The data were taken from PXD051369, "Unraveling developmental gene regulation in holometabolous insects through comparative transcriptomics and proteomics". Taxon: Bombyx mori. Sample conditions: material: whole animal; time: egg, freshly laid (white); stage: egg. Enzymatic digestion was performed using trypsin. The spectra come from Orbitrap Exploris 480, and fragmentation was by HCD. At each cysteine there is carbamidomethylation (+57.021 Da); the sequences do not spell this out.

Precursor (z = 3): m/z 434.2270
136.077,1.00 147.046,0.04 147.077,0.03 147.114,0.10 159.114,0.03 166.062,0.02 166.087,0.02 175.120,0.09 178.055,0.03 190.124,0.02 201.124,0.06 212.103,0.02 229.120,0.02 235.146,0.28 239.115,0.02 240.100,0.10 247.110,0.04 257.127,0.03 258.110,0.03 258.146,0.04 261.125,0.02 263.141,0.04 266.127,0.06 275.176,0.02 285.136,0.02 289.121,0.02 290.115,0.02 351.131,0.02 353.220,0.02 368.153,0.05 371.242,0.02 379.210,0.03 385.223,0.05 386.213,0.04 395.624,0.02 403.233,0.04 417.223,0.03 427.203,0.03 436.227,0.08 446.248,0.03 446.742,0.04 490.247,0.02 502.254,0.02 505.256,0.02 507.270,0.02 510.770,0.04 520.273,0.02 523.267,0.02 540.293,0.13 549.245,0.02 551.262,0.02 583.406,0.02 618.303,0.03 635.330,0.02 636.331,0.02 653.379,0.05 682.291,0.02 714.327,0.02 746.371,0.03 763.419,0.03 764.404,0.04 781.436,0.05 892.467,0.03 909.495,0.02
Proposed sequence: YVEQQIHQQK (99%)
Formula: C57H89N17O18 | Calculated mass: 1299.6571 Da | Backbone bonds with an ion: 8 of 9 | Termini: one end was not made by the enzyme
Matched peaks:
  136.077 immonium Y
  147.114 y1
  201.124 VE-CO internal
  229.120 VE internal
  235.146 a2
  240.100 EQ-H2O internal
  257.127 QQ internal
  258.110 EQ internal
  258.146 y2-NH3
  263.141 b2
  266.127 HQ internal
  275.176 y2
  379.210 QIH internal
  385.223 y3-H2O
  403.233 y3
  446.742 y7-NH3^2
  507.270 QQIH internal
  510.770 y8-H2O^2
  523.267 y4-NH3
  540.293 y4
  653.379 y5
  764.404 y6-NH3
  781.436 y6
  892.467 y7-NH3
  909.495 y7